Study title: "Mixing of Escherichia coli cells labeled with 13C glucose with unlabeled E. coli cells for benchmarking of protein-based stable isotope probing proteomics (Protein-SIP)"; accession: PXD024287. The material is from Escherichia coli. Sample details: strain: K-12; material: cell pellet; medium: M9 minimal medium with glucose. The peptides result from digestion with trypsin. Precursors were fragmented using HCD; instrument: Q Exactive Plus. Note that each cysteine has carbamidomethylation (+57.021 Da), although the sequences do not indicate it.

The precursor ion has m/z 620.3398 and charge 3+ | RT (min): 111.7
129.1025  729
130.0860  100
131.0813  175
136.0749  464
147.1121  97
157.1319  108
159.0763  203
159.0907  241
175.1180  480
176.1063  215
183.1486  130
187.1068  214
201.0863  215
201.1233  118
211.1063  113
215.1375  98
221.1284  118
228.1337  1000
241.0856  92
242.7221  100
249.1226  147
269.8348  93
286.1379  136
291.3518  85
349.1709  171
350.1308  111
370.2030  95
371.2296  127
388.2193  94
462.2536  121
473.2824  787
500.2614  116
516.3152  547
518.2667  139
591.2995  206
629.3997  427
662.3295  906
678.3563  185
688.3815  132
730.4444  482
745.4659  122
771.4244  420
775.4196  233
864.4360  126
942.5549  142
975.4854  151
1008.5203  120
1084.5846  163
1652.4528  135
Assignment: SAEIKELLAEIAELSDK - 99%
Modifications: none; Chemical formula: C81H139N19O30; Theoretical neutral mass: 1857.9935 Da; Intensity explained: 33%; Cleavages seen: 9 of 16; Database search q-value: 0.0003; Protein match: Alkyl hydroperoxide reductase subunit F (ahpF, P35340); Protein positions: 33-49; Precursor neutral mass: 1857.998 Da; Order taken from the database: S1-A2, E3-L7, A9-E10, S15-D16
Assignments:
129.1025  729 y1-18
130.0860  100 y1-17
131.0813  175 a2
136.0749  464 unassigned
147.1121  97 y1
157.1319  108 unassigned
159.0763  203 b2
159.0907  241 unassigned
175.1180  480 unassigned
176.1063  215 unassigned
183.1486  130 unassigned
187.1068  214 unassigned
201.0863  215 unassigned
201.1233  118 unassigned
211.1063  113 unassigned
215.1375  98 unassigned
221.1284  118 unassigned
228.1337  1000 unassigned
241.0856  92 unassigned
242.7221  100 unassigned
249.1226  147 unassigned
269.8348  93 unassigned
286.1379  136 unassigned
291.3518  85 unassigned
349.1709  171 y3
350.1308  111 unassigned
370.2030  95 unassigned
371.2296  127 internal EIK
388.2193  94 y7^2
462.2536  121 y4
473.2824  787 unassigned
500.2614  116 unassigned
516.3152  547 unassigned
518.2667  139 unassigned
591.2995  206 y5
629.3997  427 unassigned
662.3295  906 y6
678.3563  185 unassigned
688.3815  132 unassigned
730.4444  482 unassigned
745.4659  122 unassigned
771.4244  420 b7
775.4196  233 y7
864.4360  126 unassigned
942.5549  142 unassigned
975.4854  151 y9
1008.5203  120 unassigned
1084.5846  163 b10
1652.4528  135 unassigned